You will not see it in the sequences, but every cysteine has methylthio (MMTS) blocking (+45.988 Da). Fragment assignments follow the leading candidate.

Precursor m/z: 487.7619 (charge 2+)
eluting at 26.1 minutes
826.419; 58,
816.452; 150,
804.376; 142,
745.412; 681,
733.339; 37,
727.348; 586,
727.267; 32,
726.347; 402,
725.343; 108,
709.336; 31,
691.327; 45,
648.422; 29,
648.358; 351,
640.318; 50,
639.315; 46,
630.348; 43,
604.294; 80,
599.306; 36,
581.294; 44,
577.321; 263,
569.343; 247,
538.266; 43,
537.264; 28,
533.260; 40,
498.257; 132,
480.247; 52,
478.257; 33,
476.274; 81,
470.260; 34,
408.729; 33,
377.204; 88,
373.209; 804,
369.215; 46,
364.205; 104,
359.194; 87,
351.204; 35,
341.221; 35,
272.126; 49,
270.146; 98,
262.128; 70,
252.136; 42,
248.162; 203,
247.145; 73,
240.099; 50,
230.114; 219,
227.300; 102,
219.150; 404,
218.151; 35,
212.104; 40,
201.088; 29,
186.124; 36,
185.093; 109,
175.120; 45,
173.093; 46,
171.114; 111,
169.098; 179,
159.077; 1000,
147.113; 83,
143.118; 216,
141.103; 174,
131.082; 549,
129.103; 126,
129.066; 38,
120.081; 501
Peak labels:
y_1 +K: 147.113
y_2 +T: 248.162
y_3 +E: 377.204
y_4 +V: 476.274
y_5 +T: 577.321
y_6 +A: 648.358
y_7 +P: 745.412
y_7++: 373.209
y_8 +A: 816.452
y_8++: 408.729
b_2 +SA: 159.077
b_3 +A: 230.114
y_1-H2O: 129.103
y_3-H2O: 359.194
y_6-H2O: 630.348
y_7-H2O++: 364.205
b_3-H2O: 212.104
a_2: 131.082
internal AP-CO: 141.103
internal AP: 169.098
internal AT: 173.093
internal PAT-H2O: 252.136
internal PAT: 270.146
internal PATV: 369.215
internal PATVE: 498.257
internal PATVET: 599.306
Top candidate: SAAPATVETK [confident, 99%]
Mods: none
Molecular formula: C41H71N11O16
Share of listed intensity explained: 58%
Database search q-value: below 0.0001
Order taken from the database: S1-A2

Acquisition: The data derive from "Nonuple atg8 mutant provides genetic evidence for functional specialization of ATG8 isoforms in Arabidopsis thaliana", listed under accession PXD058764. The biological source of the sample is Arabidopsis thaliana. Recorded for this sample: strain: Col-0; material: seedlings, 7-day-old; extract: streptavidin pull-down of biotinylated proteins, on-bead trypsin digest. Proteins were subjected to digestion with trypsin. The measurements used Orbitrap Exploris 480 as the mass spectrometer and HCD for fragmentation.